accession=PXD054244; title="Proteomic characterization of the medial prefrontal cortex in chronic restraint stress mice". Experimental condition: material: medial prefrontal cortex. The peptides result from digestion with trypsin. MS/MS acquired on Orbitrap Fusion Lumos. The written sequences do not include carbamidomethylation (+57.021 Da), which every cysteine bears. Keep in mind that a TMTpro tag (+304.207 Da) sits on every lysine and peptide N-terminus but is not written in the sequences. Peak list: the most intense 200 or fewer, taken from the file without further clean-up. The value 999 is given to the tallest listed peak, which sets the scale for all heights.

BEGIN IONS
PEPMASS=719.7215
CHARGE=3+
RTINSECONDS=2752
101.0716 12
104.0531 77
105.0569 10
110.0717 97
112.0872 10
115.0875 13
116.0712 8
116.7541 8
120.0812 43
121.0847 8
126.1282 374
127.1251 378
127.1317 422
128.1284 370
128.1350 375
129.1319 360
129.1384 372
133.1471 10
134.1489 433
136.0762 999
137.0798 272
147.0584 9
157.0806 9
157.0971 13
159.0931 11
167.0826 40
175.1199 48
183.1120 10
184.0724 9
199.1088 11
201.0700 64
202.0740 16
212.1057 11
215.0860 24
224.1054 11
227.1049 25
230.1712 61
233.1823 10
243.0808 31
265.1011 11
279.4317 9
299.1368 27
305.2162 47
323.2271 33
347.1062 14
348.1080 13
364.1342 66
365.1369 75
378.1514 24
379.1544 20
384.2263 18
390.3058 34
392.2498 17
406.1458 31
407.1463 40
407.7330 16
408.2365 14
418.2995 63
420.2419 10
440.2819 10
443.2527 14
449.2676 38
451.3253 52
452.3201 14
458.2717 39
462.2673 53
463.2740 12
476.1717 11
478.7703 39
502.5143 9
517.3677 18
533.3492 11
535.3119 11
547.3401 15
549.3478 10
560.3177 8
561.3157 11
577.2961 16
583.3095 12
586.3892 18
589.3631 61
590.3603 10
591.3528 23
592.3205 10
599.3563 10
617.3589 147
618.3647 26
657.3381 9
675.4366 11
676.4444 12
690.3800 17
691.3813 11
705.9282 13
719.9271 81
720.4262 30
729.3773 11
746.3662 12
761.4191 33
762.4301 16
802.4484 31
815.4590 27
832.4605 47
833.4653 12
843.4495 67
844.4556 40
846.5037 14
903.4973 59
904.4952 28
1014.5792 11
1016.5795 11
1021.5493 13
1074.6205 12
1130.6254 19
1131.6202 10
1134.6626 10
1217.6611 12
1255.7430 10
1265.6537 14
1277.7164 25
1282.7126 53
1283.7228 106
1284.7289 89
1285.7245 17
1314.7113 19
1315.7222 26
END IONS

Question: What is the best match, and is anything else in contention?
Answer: SGPAPEPSGGLAAALDSSLR (very high, 99%)

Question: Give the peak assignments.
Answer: immonium R-NH3 = 112.0872, tag reporter = 126.1282, tag reporter = 127.1251, tag reporter = 127.1317, tag reporter = 128.1284, tag reporter = 128.1350, tag reporter = 129.1319, tag reporter = 129.1384, tag reporter = 133.1471, tag reporter = 134.1489, y1 = 175.1199, tag ion = 305.2162, b1 = 392.2498, y8-H2O^2 = 407.7330, y8-H2O^2 13C = 408.2365, y9-H2O^2 = 443.2527, b2 = 449.2676, y4 = 462.2673, y4 13C = 463.2740, y5 = 577.2961, a4 = 589.3631, b4-H2O = 599.3563, b4 = 617.3589, b4 13C = 618.3647, y6 = 690.3800, y6 13C = 691.3813, y7 = 761.4191, a6 = 815.4590, y8 = 832.4605, y8 13C = 833.4653, b6 = 843.4495, b6 13C = 844.4556, y9 = 903.4973, y9 13C = 904.4952, y10 = 1016.5795, y12 = 1130.6254, y12 13C = 1131.6202, y13 = 1217.6611, y14 = 1314.7113, y14 13C = 1315.7222

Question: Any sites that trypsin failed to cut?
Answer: Zero missed sites.

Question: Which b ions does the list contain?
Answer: b1, b2, b4 and b6.